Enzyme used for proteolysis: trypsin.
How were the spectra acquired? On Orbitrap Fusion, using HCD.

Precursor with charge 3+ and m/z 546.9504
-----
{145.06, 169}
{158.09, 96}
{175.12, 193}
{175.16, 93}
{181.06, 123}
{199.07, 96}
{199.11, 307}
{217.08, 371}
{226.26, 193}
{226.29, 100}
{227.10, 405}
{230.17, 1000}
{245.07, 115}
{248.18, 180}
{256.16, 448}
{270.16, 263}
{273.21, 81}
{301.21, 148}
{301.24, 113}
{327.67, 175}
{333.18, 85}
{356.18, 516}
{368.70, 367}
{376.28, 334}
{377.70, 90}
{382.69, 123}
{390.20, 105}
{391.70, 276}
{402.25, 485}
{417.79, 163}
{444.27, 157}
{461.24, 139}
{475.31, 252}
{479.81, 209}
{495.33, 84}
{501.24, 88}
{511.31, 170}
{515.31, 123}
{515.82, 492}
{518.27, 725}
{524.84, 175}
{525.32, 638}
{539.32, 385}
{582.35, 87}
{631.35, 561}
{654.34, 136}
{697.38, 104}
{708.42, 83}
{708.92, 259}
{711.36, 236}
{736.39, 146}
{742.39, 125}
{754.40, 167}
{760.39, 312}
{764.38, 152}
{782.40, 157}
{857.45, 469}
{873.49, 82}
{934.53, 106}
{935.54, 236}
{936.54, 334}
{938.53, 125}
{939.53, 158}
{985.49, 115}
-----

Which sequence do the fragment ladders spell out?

Since the precursor at m/z 546.9504 has charge 3+, its neutral mass is 1637.829 Da.

y series, read from the C-terminus, starting from water plus a proton (19.018):
y1 175.12: +156.10 = R
y3 333.18: +158.06 = a gap that could be A + S, or G + T
y4 390.20: +57.02 = G
y5 461.24: +71.04 = A
y6 518.27: +57.03 = G
y7 631.35: +113.08 = L/I
y8 760.39: +129.04 = E
y9 857.45: +97.06 = P
y(n) 985.49: +128.04 = a gap that could be Q, or A + G
Remaining mass between the last y ion and MH+: 653.35 = a gap, not read here

The b ladder begins at 1.007 (a proton) and is read from the N-terminus:
b1 301.21: +300.20 = A with the terminal +229.16
b2 402.25: +101.04 = T
b3 539.32: +137.07 = H
b4 654.34: +115.02 = D
b5 711.36: +57.02 = G
b6 782.40: +71.04 = A

These singly charged ions give only part of the sequence: (tmt)-ATHDGAPELGAG(158.06 Da)R. Any L could be I.

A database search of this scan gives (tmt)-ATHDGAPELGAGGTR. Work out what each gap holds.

The gap of 158.06 is GT, calculated 158.069.
The peptide's calculated mass is 1637.832 Da.

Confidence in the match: high
Assignments: 175.12 (y(1)), 333.18 (y(3)), 390.20 (y(4)), 461.24 (y(5)), 518.27 (y(6)), 631.35 (y(7)), 760.39 (y(8)), 857.45 (y(9)), 985.49 (y(11)), 301.21 (b(1)), 402.25 (b(2)), 539.32 (b(3)), 270.16 (b(3)^2), 654.34 (b(4)), 327.67 (b(4)^2), 711.36 (b(5)), 356.18 (b(5)^2), 782.40 (b(6)), 391.70 (b(6)^2), 158.09 (y(1)-17), 501.24 (y(6)-17), 742.39 (y(8)-18), 764.38 (b(6)-18), 382.69 (b(6)-18^2), 273.21 (a(1)), 511.31 (a(3)), 754.40 (a(6)), 199.11 (int PE-28), 227.10 (int PE), 230.17 (cleaved tag)